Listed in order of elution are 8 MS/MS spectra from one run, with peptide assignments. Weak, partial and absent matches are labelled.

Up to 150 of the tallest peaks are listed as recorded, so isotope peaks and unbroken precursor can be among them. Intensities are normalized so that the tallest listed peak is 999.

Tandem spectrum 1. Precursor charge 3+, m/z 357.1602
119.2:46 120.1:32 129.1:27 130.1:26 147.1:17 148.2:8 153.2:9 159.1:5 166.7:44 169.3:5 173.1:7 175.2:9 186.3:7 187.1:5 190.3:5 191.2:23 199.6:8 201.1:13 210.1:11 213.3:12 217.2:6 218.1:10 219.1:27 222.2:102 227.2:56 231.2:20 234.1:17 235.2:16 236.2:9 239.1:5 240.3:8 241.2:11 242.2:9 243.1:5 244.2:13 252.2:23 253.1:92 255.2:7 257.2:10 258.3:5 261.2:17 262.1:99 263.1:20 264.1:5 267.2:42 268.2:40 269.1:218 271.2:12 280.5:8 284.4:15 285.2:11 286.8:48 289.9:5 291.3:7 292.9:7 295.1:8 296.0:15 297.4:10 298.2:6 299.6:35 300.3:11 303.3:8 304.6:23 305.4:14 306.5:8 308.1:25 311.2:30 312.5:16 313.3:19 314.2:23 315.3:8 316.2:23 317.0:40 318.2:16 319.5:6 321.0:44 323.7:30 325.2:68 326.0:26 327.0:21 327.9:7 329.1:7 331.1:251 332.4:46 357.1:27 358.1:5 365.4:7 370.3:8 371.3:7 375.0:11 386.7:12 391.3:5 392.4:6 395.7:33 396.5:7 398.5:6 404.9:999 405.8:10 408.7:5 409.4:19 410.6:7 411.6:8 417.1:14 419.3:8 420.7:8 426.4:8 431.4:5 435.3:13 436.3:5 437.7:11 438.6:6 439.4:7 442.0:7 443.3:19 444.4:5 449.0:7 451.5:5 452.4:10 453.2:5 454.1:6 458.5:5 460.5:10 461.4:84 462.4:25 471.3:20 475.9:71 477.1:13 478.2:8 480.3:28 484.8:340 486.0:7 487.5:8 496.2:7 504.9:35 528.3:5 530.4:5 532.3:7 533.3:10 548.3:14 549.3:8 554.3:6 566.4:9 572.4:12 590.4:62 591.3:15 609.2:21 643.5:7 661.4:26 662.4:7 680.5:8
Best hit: TC[+57.0215]FAEEGKK [0.99]
Labelled peaks: y4-H2O^2+ (222.2), b2 (262.1), y6^2+ (331.1), y3 (332.4), y7^2+ (404.9), y4 (461.4), b4 (480.3), y8^2+ (484.8), y5 (590.4), y5 iso1 (591.3), b5 (609.2), y6 (661.4), y6 iso1 (662.4)

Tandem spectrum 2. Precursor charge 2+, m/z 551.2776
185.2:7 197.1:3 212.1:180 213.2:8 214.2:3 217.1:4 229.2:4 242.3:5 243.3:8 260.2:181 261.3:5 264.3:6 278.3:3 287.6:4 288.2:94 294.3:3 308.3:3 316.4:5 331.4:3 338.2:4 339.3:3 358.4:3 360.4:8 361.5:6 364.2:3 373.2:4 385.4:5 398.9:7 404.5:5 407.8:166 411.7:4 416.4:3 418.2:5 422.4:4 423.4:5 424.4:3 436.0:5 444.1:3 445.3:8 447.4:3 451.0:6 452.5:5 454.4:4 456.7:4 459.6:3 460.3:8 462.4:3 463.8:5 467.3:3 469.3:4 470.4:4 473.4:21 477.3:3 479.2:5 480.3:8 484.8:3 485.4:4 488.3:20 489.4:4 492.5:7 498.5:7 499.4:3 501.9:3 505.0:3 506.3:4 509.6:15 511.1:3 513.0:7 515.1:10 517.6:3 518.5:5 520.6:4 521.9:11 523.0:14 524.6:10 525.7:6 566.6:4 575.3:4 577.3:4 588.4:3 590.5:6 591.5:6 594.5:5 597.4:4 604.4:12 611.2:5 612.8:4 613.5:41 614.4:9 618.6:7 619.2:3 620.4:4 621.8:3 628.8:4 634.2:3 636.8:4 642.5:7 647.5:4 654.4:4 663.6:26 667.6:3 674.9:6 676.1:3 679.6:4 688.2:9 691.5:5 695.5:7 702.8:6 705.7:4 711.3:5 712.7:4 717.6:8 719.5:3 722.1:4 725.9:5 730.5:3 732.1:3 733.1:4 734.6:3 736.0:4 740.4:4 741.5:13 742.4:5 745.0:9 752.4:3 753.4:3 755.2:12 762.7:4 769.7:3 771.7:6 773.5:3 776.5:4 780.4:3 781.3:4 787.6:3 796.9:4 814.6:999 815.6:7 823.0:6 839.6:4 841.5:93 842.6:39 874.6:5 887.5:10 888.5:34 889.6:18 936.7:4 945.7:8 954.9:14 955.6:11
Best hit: [+57.0215]-VMPIC[+57.0215]LPSK [0.80]
Labelled peaks: a2 (260.2), b2 (288.2), y7^2+ (407.8), y8^2+ (473.4), y7 (814.6), y7 iso1 (815.6)

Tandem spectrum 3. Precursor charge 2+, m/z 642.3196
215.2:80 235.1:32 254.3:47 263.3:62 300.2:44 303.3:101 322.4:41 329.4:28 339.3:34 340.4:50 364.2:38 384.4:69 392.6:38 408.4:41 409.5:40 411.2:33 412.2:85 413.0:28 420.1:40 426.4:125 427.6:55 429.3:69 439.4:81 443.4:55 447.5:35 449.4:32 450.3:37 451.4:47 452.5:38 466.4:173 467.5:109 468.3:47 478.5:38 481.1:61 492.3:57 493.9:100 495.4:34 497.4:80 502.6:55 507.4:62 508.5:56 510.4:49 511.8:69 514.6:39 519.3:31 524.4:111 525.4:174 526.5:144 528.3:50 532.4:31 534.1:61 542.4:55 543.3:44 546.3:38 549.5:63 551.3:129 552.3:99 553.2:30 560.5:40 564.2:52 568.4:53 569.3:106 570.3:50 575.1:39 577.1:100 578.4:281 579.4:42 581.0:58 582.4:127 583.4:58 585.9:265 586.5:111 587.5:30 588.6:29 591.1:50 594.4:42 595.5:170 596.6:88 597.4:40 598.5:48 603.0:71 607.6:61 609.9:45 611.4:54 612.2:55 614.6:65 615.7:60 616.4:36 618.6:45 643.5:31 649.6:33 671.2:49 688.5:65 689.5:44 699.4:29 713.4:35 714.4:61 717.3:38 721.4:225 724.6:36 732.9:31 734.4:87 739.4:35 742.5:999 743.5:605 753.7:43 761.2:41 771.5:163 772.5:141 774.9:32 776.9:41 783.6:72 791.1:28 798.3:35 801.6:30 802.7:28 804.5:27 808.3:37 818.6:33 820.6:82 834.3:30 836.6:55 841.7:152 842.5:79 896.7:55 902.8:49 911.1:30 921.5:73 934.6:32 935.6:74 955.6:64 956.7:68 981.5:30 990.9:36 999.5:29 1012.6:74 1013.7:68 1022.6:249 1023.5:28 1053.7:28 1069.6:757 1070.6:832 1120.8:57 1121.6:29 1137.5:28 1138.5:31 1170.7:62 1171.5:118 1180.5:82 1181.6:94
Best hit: LTGGNVFEYGVK [0.99]
Labelled peaks: b2 (215.2), b3-H2O (254.3), y3 (303.3), b5-NH3 (426.4), b5 (443.4), y4-NH3 (449.4), y4 (466.4), b6-H2O (524.4), b6-NH3 (525.4), b6 (542.4), y5-NH3 (578.4), y5-NH3 iso1 (579.4), y11^2+ (585.9), y5 (595.5), y5 iso1 (596.6), y6 (742.5), y6 iso1 (743.5), y7 (841.7), y7 iso1 (842.5), y8 (955.6), b9 (981.5), y9 (1012.6), y10 (1069.6), b11 (1137.5), y11 (1170.7)

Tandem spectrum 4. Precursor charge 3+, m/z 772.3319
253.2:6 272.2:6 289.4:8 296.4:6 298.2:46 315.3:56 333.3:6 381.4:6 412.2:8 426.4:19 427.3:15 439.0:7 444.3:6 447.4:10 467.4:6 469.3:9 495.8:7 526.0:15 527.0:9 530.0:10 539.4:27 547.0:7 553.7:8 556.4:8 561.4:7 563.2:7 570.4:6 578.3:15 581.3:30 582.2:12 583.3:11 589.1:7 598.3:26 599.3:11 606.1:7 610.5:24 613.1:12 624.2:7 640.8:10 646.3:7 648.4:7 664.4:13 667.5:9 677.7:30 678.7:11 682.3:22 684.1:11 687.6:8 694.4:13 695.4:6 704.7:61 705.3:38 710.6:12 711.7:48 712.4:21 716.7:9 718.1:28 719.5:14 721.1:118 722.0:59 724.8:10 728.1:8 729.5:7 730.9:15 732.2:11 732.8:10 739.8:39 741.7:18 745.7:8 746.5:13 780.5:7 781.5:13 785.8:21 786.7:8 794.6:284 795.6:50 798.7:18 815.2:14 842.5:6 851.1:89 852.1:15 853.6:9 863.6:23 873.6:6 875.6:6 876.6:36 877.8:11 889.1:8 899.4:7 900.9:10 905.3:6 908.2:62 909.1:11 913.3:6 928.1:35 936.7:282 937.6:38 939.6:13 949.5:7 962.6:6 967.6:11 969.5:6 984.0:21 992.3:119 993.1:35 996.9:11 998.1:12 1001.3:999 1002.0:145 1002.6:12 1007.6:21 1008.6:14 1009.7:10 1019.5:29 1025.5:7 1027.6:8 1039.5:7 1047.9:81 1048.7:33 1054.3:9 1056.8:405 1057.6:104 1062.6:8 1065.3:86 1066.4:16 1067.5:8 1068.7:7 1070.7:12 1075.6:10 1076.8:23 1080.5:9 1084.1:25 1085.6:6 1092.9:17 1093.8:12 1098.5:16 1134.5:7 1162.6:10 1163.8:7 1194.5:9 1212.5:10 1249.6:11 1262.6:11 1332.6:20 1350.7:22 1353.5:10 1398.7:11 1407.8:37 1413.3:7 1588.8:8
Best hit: WQQ[+0.9840]GNIFSC[+57.0215]SVMHEALHNR [0.55] or WQQGN[+0.9840]IFSC[+57.0215]SVMHEALHNR [0.40]
Labelled peaks (top candidate): b2-NH3 (298.2), b2 (315.3), y4 (539.4), b5-NH3 (598.3), b5-NH3 iso1 (599.3), y5 (610.5), y11^2+ (677.7), y12^2+ (721.1), y13^2+ (794.6), y14^2+ (851.1), y7 (876.6), y7 iso1 (877.8), y15^2+ (908.2), y16^2+ or b16-H2O^2+ (936.7), y17-H2O^2+ (992.3), y17^2+ (1001.3), y8 (1007.6), y8 iso1 (1008.6), y18^2+ (1065.3)

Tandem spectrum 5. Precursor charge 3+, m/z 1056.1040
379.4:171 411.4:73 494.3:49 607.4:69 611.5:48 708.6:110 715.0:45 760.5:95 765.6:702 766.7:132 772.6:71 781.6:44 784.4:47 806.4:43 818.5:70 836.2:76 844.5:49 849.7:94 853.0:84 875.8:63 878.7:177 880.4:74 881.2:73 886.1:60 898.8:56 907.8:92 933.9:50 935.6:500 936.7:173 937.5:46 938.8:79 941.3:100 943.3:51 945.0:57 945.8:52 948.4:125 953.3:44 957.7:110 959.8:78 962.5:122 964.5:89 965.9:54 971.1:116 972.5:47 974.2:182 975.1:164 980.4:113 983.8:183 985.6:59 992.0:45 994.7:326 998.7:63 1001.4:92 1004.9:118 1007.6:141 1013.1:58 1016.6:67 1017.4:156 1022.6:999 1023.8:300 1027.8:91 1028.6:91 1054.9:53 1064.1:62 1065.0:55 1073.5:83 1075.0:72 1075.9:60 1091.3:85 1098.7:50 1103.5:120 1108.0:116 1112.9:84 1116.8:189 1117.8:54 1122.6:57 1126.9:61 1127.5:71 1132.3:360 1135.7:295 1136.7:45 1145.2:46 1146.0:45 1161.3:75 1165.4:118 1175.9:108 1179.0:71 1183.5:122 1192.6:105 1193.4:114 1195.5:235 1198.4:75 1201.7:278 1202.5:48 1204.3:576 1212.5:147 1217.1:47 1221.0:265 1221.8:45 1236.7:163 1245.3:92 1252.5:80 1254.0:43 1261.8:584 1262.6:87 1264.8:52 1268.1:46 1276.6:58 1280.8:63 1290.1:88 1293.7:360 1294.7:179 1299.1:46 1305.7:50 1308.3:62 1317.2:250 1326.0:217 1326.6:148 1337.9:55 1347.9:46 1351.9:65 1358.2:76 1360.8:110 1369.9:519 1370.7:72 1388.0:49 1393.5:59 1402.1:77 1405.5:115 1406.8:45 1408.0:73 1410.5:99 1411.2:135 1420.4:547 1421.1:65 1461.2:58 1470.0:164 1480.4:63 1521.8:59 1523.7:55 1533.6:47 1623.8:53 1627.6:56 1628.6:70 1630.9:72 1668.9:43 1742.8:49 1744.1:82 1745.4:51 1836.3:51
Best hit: EVVTSEDGSDC[+57.0215]PEAM[+15.9949]DLGTLSGIGTLDGFR + a sodium ion in place of a proton (+21.982 Da) (site open) [0.90]
Labelled peaks: y3 (379.4), b4-H2O (411.4), y4 (494.3), y5 (607.4), y6 (708.6), b7 (760.5), y7 (765.6), y7 iso1 (766.7), y15^2+ (772.6), y8 (878.7), y9 (935.6), y9 iso1 (936.7), y19^2+ (994.7), b19-H2O^2+ (1007.6), y10 (1022.6), y10 iso1 (1023.8), b21^2+ (1116.8), y21^2+ (1132.3), y11 (1135.7), y11 iso1 (1136.7), y22^2+ (1175.9), b23-H2O^2+ (1192.6), b23^2+ (1201.7), y23^2+ (1204.3), y12 (1236.7), y24^2+ (1261.8), b12 (1276.6), y13 (1293.7), y13 iso1 (1294.7), y25-H2O^2+ (1317.2), y25^2+ (1326.0), y26-H2O^2+ (1360.8), y26^2+ (1369.9), b13 (1405.5), y14 (1406.8), y27-H2O^2+ (1411.2), y27^2+ (1420.4), y28^2+ (1470.0), b15 (1623.8)

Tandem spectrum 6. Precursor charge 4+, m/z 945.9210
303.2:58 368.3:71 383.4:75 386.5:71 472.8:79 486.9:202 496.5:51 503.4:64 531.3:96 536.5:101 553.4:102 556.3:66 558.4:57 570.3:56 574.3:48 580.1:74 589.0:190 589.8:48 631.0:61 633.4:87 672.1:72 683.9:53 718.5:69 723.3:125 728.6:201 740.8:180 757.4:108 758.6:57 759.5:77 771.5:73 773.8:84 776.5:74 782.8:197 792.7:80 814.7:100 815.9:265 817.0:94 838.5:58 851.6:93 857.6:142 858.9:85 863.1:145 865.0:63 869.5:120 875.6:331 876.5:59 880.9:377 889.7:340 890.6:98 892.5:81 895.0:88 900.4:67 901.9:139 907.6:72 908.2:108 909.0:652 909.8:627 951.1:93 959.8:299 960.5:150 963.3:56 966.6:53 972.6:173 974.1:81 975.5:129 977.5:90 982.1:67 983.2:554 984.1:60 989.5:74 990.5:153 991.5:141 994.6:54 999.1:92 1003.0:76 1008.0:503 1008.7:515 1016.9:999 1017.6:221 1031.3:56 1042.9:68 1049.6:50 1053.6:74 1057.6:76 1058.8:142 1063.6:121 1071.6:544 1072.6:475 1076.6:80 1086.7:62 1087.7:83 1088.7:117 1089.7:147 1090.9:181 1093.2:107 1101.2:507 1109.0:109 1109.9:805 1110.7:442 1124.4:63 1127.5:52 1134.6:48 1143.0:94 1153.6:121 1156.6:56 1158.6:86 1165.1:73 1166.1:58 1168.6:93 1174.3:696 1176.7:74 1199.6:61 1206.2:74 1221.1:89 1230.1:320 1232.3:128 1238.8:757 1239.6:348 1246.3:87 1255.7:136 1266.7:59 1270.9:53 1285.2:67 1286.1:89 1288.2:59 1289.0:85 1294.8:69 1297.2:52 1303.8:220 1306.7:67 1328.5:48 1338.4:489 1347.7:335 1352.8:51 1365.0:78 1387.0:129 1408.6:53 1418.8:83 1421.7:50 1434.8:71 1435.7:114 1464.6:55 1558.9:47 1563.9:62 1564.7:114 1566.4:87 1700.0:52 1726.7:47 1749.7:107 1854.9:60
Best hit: YFAH[+57.0215]SILTVSEEEWNTGETYTC[+57.0215]VVAHEALPNR [0.50] or [+57.0215]-YFAHSILTVSEEEWNTGETYTC[+57.0215]VVAHEALPNR [0.10]
Labelled peaks (top candidate): y10^2+ or y5-NH3 (553.4), y5 (570.3), b10^2+ (589.0), y11^2+ (633.4), y12^2+ (683.9), b6 (776.5), y14^2+ (815.9), b14^2+ (875.6), y8 (907.6), y16^2+ (909.0), y17^2+ (959.8), b16-H2O^2+ (974.1), b16^2+ (983.2), b8 (990.5), y18^2+ (1016.9), b9-H2O or b27^3+ (1071.6), b9 (1089.7), y19^2+ (1109.9), b10-H2O (1158.6), y20^2+ (1174.3), b10 (1176.7), y21^2+ (1238.8), b22^2+ (1338.4), b12 (1434.8), b13 (1563.9), b14 (1749.7)

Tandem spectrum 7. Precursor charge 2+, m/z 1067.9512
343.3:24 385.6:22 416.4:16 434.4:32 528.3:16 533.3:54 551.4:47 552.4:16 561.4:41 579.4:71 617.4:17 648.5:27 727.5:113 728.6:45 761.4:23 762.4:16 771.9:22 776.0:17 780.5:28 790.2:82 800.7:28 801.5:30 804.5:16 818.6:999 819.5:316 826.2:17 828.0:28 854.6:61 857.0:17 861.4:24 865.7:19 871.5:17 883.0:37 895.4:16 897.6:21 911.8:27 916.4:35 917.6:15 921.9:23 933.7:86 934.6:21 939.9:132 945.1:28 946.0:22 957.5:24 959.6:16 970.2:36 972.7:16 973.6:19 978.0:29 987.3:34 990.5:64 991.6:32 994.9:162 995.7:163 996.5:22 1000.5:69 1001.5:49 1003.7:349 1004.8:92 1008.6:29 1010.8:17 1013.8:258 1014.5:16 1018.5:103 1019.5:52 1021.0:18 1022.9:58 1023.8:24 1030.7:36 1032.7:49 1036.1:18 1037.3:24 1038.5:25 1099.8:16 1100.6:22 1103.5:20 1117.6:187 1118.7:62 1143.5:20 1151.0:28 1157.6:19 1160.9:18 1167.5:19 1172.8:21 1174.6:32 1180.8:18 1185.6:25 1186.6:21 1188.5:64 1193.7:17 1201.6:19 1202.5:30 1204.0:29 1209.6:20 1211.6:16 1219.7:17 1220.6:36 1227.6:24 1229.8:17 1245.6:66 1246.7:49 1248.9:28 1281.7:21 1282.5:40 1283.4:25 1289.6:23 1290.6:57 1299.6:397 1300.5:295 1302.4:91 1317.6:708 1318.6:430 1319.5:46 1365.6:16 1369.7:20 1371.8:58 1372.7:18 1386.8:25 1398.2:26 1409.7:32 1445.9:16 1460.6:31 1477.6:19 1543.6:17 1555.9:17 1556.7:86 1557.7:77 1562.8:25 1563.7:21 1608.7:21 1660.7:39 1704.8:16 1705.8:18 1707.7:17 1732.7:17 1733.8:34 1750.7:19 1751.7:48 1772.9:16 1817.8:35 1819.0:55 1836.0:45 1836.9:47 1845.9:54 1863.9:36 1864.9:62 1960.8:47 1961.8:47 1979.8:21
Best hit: EQLGEFYEALDC[+57.0215]LC[+57.0215]IPR and a sodium ion in place of a proton (+21.982 Da), position not fixed by the fragments [0.90]
Labelled peaks: a3 (343.3), a5 (551.4), b5-H2O (561.4), b5 (579.4), y6-NH3 (801.5), y6 (818.6), y6 iso1 (819.5), a7 (861.4), y7-NH3 (916.4), y7-NH3 iso1 (917.6), y7 (933.7), y7 iso1 (934.6), y15^2+ (939.9), a8 (990.5), y16-H2O^2+ or y16-NH3^2+ (994.9), b8-H2O (1000.5), y16^2+ (1003.7), b8 (1018.5), b8 iso1 (1019.5), y9-NH3 (1100.6), y9 (1117.6), y9 iso1 (1118.7), a10 (1174.6), b10-NH3 (1185.6), b10-NH3 iso1 (1186.6), b10 (1202.5), b11-H2O (1299.6), b11 (1317.6), b11 iso1 (1318.6), y11 (1409.7), b12-NH3 (1460.6), y12 (1556.7), y12 iso1 (1557.7), b14-NH3 (1733.8), b15-H2O (1845.9), b15 (1863.9), b16 (1960.8), b16 iso1 (1961.8)

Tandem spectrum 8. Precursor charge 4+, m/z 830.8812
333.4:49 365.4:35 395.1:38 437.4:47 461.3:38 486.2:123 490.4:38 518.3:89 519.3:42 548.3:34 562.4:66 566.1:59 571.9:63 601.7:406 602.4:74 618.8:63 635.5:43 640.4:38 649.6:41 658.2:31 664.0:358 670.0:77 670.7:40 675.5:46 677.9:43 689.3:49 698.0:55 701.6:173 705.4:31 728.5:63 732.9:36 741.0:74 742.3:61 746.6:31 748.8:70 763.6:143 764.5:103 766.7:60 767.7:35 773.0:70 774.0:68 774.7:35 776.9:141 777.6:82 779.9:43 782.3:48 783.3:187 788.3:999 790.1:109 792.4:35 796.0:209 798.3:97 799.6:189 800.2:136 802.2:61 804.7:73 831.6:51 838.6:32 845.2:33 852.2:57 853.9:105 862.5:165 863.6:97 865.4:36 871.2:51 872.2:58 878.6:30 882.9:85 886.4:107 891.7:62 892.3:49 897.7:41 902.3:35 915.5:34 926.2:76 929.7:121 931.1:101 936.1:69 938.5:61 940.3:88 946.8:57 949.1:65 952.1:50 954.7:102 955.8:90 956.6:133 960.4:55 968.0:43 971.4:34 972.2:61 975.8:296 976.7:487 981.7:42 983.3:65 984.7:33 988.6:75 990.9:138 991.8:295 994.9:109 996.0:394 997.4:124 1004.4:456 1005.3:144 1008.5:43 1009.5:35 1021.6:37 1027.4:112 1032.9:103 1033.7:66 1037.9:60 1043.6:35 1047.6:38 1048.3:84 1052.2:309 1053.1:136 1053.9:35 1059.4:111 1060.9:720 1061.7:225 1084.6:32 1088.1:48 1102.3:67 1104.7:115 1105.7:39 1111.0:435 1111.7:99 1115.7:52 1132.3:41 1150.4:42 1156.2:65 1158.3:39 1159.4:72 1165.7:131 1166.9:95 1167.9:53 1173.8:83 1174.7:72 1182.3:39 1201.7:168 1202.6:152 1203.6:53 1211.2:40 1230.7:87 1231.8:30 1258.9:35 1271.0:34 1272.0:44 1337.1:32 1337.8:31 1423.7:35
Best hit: QDSLSSQNQLGVLPLSWDIPELVNMGQWK plus a calcium ion in place of two protons (+37.947 Da), site not determined [0.40]
Labelled peaks: y2 (333.4), y3 (461.3), y4 (518.3), y4 iso1 (519.3), y10^2+ (601.7), y6 (763.6), y7 (862.5), y7 iso1 (863.6), y8 (975.8), b9 (988.6), b18^2+ (1004.4), y17^2+ (1032.9), b19^2+ (1060.9), y9 (1104.7), y9 iso1 (1105.7), y19^2+ (1111.0), b21^2+ (1173.8), y10 (1201.7), y10 iso1 (1202.6)

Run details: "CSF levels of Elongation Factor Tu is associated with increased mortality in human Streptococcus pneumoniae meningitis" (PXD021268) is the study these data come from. The sample was prepared from Homo sapiens. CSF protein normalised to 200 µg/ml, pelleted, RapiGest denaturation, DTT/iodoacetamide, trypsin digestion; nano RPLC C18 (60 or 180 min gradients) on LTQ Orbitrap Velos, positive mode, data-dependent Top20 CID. Experimental condition: material: cerebrospinal fluid; clinical group: pneumococcal meningitis; time: hospital admission, before antibiotics. Peptides were produced with trypsin as the protease. Fragmentation used: CID. Expect fragment mass errors of up to 0.5 m/z.